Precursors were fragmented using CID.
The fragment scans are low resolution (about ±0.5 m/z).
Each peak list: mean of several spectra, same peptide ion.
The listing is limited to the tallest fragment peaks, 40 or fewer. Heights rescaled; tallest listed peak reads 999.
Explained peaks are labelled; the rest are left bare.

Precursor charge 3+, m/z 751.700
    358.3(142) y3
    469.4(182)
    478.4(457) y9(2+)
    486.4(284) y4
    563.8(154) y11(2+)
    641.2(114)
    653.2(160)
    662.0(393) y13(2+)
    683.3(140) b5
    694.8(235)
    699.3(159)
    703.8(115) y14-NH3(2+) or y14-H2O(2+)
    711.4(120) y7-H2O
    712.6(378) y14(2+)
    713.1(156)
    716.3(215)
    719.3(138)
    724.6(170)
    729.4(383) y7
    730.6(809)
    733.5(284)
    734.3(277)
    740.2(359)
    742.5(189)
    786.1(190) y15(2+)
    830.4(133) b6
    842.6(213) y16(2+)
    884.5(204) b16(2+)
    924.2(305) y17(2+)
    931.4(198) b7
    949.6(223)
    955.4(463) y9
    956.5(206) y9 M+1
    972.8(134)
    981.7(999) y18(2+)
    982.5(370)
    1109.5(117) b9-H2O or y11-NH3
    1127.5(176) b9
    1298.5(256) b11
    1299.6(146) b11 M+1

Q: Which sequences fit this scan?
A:
1. YKDYLM(ox)TPVGNPEGADKPNK (confidence 99%)

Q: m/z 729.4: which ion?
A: The m/z 729.4 peak is y7, meaning the last 7 residues (GADKPNK), charge 1+.

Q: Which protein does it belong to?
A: Fructose-bisphosphate aldolase (fba1, P36580), residues 306 to 325.